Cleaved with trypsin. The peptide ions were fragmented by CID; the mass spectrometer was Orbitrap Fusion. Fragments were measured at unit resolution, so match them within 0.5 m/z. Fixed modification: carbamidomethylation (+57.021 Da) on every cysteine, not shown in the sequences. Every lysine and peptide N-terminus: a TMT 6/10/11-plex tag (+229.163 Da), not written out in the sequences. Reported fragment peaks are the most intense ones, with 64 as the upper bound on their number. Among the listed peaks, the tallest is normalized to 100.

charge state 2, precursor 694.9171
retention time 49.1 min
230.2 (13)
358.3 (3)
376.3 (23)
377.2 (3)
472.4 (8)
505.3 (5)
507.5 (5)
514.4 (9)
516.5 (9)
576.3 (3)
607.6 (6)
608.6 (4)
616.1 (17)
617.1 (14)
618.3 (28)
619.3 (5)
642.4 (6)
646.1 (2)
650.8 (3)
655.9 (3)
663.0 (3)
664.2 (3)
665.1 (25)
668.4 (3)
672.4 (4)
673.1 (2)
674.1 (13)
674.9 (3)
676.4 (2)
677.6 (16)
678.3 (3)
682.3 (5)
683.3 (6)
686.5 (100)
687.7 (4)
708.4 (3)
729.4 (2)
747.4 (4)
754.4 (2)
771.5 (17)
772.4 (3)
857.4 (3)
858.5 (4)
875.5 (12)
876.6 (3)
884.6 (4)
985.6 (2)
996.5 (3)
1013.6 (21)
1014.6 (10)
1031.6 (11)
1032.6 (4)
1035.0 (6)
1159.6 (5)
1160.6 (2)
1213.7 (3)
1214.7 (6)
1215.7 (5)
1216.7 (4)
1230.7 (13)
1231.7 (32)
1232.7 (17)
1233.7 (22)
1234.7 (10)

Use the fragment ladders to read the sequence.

Precursor neutral mass is 1387.820 Da (m/z 694.9171, charge state 2+).

Series: y; read from: C-terminus; start: water plus a proton (19.018):
y1 376.3: +357.3 = K(+229.16)
y2 505.3: +129.0 = E
y3 618.3: +113.0 = L/I
y4 747.4: +129.1 = E
y5 875.5: +128.1 = Q
y6 1031.6: +156.1 = R
Delta (MH+ - last y): 357.2 = Q with the terminal +229.16

b ladder, starting at 1.007 for a proton, read from the N-terminus:
b2 514.4: +513.4 = a gap consistent with F + H, or H + M(+15.99), or Q + R, after taking off the terminal +229.16
b3 642.4: +128.0 = Q
b4 771.5: +129.1 = E
b5 884.6: +113.1 = L/I
b6 1013.6: +129.0 = E
Between the last b ion and the whole peptide (MH+ - H2O): 357.2 = K(+229.16)

The matched peptide is QRQELEK, calculated mass 1387.819 Da. Note that the steps do not separate L from I.

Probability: 99%
Fragment annotation:
y1+	376.3
y1+ iso1	377.2
y2+	505.3
b2+	514.4
y6++	516.5
y3+	618.3
y3+ iso1	619.3
b3+	642.4
y4-H2O+	729.4
y4+	747.4
b4-NH3+	754.4
b4+	771.5
b4+ iso1	772.4
y5-H2O+	857.4
y5-NH3+	858.5
y5+	875.5
y5+ iso1	876.6
b5+	884.6
b6-NH3+	996.5
b6+	1013.6
y6+	1031.6
y6+ iso1	1032.6